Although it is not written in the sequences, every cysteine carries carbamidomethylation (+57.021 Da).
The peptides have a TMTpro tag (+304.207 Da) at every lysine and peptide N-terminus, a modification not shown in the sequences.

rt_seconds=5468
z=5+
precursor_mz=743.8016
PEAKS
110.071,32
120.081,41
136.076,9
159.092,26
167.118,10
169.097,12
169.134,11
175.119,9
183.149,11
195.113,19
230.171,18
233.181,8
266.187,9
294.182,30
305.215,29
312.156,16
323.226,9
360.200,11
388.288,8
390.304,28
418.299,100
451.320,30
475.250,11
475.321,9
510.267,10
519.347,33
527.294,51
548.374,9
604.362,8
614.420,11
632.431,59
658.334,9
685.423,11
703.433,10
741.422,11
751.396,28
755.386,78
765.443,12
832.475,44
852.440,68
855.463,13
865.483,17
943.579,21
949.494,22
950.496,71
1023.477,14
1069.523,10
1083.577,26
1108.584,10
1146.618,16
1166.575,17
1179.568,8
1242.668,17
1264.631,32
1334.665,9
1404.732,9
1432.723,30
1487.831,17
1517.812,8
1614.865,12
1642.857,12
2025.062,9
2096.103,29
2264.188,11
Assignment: LPSTEPPPQGRPEFWAPAPLPPVPPPMPPGTR
Match confidence: 90%
Modifications: only the fixed ones; Calculated monoisotopic mass: 3713.9717 Da; Mass error: -0.0 ppm; Intensity explained: 43%; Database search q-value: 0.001; Taxon: Rattus norvegicus; Neutral mass: 3713.972 Da
Fragment assignments: {"175.119": "y1", "527.294": "y5", "658.334": "y6", "755.386": "y7", "852.440": "y8", "949.494": "y9", "475.250": "y9^2+", "1242.668": "y12", "418.299": "b1", "703.433": "b4", "832.475": "b5", "510.267": "y5-NH3", "685.423": "b4-H2O", "390.304": "a1", "294.182": "internal-PPV", "120.081": "immonium F", "159.092": "immonium W", "305.215": "whole tag"}

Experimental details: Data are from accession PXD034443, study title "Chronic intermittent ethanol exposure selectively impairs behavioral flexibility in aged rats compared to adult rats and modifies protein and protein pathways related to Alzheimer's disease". Source organism: Rattus norvegicus. The sample: material: hippocampus; time: young adult (8 weeks old at start); tmt mix: ethanol gavage and water gavage rats; fraction: 10. Protease for the digest: trypsin. MS/MS acquired on Q Exactive HF.